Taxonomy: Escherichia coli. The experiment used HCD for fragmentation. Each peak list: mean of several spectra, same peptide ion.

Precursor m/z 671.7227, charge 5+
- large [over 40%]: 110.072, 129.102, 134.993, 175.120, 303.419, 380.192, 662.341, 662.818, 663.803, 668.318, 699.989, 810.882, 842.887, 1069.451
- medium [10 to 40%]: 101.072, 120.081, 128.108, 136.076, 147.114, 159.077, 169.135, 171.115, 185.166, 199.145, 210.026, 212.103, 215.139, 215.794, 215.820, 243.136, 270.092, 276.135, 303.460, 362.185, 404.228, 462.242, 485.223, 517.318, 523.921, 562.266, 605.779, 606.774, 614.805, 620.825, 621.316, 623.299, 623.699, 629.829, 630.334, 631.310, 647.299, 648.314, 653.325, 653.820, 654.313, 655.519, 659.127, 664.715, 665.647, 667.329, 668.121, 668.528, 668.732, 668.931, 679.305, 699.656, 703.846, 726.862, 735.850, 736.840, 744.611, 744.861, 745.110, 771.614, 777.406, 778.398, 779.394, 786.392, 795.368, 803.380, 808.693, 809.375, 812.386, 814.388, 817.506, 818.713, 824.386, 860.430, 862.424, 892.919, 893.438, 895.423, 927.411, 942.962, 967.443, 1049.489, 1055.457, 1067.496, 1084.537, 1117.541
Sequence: ELHPVLKNPDDPDTVDVIM(+15.99)HM(+15.99)LDRDHDR - 0.99
Molecular formula: C141H224N42O49S2; Monoisotopic mass: 3353.5769 Da; Bonds covered: 13 of 27; Order not shown by the fragments: E1-L2, P4-K7, P9-D11, P12-D13, H20-D27
Peak identities: 110.072 -> H immonium, 175.120 -> y1+, 215.139 -> a2+, 243.136 -> b2+, 362.185 -> b3-H2O+, 380.192 -> b3+, 523.921 -> y12+++, 562.266 -> y13+++, 605.779 -> y9++, 620.825 -> b11-H2O++, 621.316 -> b11-NH3++, 623.299 -> y26^5, 629.829 -> b11++, 630.334 -> b11++ iso1, 647.299 -> y10-CH4SO++, 668.121 -> precursor-H2O^5, 668.318 -> precursor-NH3^5, 668.528 -> precursor-NH3^5 iso1, 668.732 -> precursor-NH3^5 iso2, 668.931 -> precursor-NH3^5 iso3, 679.305 -> y10++, 699.656 -> y17+++, 699.989 -> y17+++ iso1, 726.862 -> b13-H2O++, 735.850 -> b13++, 777.406 -> b14-H2O++, 786.392 -> b14++, 795.368 -> y6-H2O+, 808.693 -> y20+++, 810.882 -> y13-CH4SO++, 817.506 -> b7+, 842.887 -> y13++, 893.438 -> b16++, 942.962 -> b17++, 1055.457 -> y8-H2O+